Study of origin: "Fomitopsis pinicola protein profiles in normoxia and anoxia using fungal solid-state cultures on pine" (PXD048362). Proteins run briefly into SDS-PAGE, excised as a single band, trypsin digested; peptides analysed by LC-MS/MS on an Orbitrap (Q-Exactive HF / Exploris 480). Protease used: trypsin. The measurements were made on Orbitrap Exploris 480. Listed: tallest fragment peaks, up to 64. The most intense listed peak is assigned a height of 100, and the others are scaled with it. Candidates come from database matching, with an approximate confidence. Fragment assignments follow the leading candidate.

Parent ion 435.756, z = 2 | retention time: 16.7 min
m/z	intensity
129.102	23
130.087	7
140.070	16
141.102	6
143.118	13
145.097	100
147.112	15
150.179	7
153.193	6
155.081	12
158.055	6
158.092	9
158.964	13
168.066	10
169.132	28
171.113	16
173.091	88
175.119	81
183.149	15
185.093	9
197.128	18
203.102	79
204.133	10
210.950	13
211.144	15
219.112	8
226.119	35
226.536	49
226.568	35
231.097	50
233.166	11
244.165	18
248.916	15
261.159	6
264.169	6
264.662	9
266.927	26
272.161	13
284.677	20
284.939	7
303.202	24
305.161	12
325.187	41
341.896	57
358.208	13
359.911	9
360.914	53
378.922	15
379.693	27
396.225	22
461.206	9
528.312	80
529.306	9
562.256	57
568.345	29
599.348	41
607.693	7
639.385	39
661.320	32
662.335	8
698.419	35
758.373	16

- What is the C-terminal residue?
  Lysine, i.e. K.

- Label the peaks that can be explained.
  147.112 [y1 +K], 204.133 [y2 +G], 303.202 [y3 +V], 528.312 [y5 +PQ], 264.662 [y5 2+], 599.348 [y6 +A], 698.419 [y7 +V], 173.091 [b2 +TA], 272.161 [b3 +V], 129.102 [y1-H2O], 130.087 [y1-NH3], 155.081 [b2-H2O], 325.187 [b4-H2O], 145.097 [a2], 244.165 [a3], 396.225 [int. VAPQ]

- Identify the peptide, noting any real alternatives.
  TAVAPQVGK (prob. 99%)

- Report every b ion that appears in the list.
  b2 and b3.

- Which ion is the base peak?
  m/z 145.097, ion a2, the first 2 residues (TA), charge 1+, minus CO.

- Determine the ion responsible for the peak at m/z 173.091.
  The peak at m/z 173.091 belongs to b2, i.e. the first 2 residues (TA), charge 1+.

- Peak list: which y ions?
  y1, y2, y3, y5, y6 and y7.